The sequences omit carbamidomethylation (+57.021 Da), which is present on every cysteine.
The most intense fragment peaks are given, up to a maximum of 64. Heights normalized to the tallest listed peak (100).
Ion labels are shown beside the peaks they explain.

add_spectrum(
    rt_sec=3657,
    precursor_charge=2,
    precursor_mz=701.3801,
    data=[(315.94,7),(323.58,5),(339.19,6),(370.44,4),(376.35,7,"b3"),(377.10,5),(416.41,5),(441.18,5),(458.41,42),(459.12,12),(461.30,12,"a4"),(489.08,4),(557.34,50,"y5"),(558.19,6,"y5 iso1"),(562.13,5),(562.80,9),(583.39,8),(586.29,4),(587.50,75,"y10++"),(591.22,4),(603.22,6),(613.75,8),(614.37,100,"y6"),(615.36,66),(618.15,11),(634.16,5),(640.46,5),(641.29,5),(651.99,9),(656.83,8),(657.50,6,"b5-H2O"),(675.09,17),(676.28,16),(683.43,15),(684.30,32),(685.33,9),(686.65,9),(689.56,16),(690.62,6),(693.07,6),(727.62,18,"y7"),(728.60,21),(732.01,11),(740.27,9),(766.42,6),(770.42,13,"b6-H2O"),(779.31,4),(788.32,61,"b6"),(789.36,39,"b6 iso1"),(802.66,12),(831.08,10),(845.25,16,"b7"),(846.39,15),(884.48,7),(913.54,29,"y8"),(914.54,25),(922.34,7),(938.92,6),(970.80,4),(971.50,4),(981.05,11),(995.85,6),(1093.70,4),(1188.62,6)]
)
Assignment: IDFIWLGPVADR
Est. probability: 0.99
Also possible: n/a
Chemical formula: C67H100N16O17; Calculated mass: 1400.7452 Da; Error: +0.3 ppm; Explained intensity: 44%; Neutral mass: 1400.746 Da

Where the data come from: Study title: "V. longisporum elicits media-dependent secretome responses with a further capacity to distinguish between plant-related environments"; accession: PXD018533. Sample origin: Verticillium longisporum. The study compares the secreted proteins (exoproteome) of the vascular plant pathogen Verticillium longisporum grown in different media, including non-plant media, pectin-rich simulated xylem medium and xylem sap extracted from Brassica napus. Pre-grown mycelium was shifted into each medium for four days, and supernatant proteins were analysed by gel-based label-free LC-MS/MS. Conditions of this sample: strain: Vl43; material: culture supernatant (exoproteome); medium: simulated xylem medium; time: 4 days in test medium after 4 days pre-culture. Protein cleavage by trypsin. MS2 spectra: CID, acquired on LTQ Orbitrap Velos. Fragment tolerance: 0.5 m/z.